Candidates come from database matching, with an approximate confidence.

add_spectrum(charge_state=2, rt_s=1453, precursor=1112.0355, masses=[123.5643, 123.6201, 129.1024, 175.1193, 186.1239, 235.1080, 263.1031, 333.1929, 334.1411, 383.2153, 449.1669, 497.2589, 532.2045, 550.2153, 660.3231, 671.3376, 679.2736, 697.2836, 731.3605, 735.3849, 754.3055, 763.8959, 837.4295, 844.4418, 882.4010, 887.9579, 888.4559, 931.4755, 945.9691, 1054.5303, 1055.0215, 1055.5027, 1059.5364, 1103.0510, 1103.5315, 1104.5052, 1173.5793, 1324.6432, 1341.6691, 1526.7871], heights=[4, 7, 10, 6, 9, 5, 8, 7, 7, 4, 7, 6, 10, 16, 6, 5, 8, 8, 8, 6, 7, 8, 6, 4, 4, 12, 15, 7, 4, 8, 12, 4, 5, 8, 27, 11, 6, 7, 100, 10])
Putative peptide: DFADTFGKPANQSLAYNHAR 99%
Modified residues: none
Precursor mass error: +2.7 ppm
Share of listed intensity explained: 85%
Backbone bonds with an ion: 17 of 19
Source protein: F420-non-reducing hydrogenase subunit alpha (vhuA, Q6LWL5)
Residues: 311-330
Precursor neutral mass: 2222.056 Da
Interpreted peaks:
* 175.12 = y1
* 186.12 = internal-GK
* 235.11 = a2
* 263.10 = b2
* 333.19 = internal-FGK
* 334.14 = b3
* 383.22 = y3
* 449.17 = b4
* 497.26 = y4
* 532.20 = b5-H2O
* 550.22 = b5
* 660.32 = y5
* 671.34 = y12^2
* 679.27 = b6-H2O
* 697.28 = b6
* 731.36 = y6
* 735.38 = y13^2
* 754.31 = b7
* 763.90 = y14^2
* 837.43 = y15^2
* 844.44 = y7
* 882.40 = b8
* 887.96 = y16^2
* 888.46 = y16^2 iso1
* 931.48 = y8
* 1054.53 = y19^2
* 1059.54 = y9
* 1103.53 = p-NH3^2
* 1173.58 = y10
* 1324.64 = y12-NH3
* 1341.67 = y12
* 1526.79 = y14

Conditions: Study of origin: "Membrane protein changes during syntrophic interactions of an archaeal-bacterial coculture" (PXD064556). The study covers Nitratidesulfovibrio vulgaris str. Hildenborough and Methanococcus maripaludis S2. Sample conditions: treatment: monoculture; material: whole cells; medium: CCMA medium, anaerobic, 37 °C; time: stationary phase. Protease: trypsin. Mass spectrometer Orbitrap Exploris 480, fragmentation HCD.